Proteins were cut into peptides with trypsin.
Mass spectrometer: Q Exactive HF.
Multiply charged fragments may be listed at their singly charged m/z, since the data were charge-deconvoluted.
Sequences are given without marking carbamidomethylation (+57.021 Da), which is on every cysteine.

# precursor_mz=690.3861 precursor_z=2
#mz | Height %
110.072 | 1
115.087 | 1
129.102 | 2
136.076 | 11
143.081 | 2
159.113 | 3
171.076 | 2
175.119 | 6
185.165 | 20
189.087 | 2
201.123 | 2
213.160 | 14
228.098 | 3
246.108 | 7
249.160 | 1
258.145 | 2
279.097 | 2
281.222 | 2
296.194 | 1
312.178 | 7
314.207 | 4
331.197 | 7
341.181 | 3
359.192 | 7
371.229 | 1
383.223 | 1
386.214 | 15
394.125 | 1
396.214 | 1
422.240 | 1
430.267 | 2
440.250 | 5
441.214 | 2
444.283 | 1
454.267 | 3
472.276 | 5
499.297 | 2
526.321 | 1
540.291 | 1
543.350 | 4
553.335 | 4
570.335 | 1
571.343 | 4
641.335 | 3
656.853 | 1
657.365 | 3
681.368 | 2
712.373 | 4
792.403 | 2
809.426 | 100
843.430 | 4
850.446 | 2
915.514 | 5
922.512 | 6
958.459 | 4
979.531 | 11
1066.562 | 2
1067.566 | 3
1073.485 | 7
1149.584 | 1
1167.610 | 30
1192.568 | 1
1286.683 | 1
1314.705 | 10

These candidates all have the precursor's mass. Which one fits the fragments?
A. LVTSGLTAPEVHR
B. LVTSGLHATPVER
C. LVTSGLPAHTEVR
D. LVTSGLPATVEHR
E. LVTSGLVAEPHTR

D - LVTSGLPATVEHR. Ion types: b and y; matched: 11 for A, 9 for B, 11 for C, 13 for D and 9 for E.

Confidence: high
Marked peaks: 175.12 is y_1 +R | 312.18 is y_2 +H | 540.29 is y_4 +VE | 641.34 is y_5 +T | 712.37 is y_6 +A | 809.43 is y_7 +P | 922.51 is y_8 +L | 979.53 is y_9 +G | 1066.56 is y_10 +S | 1167.61 is y_11 +T | 213.16 is b_2 +LV | 314.21 is b_3 +T | 571.34 is b_6 +SGL | 792.40 is y_7-NH3 | 396.21 is y_7-H2O 2+ | 296.19 is b_3-H2O | 440.25 is b_5-H2O | 553.34 is b_6-H2O | 185.17 is a_2 | 543.35 is a_6 | 171.08 is int TS-H2O | 189.09 is int TS | 201.12 is int VT | 228.10 is int TSG-H2O | 246.11 is int TSG | 258.15 is int SGL | 359.19 is int TSGL | 110.07 is Imm-H